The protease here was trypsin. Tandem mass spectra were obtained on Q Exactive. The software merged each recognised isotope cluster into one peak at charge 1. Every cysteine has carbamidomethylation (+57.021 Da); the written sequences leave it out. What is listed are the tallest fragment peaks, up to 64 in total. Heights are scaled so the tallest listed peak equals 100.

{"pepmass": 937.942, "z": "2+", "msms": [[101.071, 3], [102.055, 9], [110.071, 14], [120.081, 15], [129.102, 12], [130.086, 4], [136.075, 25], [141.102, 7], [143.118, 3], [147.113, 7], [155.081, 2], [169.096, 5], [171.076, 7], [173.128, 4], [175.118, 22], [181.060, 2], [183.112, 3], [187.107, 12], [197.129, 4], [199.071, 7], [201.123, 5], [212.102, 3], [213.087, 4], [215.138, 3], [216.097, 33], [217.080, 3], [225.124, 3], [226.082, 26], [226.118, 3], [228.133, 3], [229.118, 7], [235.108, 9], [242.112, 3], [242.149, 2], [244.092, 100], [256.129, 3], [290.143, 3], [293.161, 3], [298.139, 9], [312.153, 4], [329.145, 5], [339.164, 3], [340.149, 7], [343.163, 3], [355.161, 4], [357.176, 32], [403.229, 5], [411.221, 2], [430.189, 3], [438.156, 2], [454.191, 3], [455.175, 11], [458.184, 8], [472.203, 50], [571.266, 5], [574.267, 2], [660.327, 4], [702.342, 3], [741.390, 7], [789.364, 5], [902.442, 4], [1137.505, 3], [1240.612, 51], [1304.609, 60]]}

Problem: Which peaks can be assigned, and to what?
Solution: 175.118 = y1 | 290.143 = y2 | 403.229 = y3 | 660.327 = y5 | 789.364 = y6 | 902.442 = y7 | 1304.609 = y11 | 702.342 = y12++ | 244.092 = b2 | 357.176 = b3 | 472.203 = b4 | 571.266 = b5 | 1240.612 = y11-CH4SO | 226.082 = b2-H2O | 339.164 = b3-H2O | 340.149 = b3-NH3 | 454.191 = b4-H2O | 455.175 = b4-NH3 | 216.097 = a2 | 141.102 = internal-PA-CO | 169.096 = internal-PA | 197.129 = internal-VP | 201.123 = internal-ID-CO | 229.118 = internal-ID | 256.129 = internal-PAS | 312.153 = internal-DVP | 101.071 = imm(Q) | 102.055 = imm(E)

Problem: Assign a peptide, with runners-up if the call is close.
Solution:
#1 NEIDVPASM(ox)LEQEIDR, probability 0.99

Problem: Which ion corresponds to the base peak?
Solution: The peak at m/z 244.092 is assigned to b2, which represents the first 2 residues (NE), charge 1+.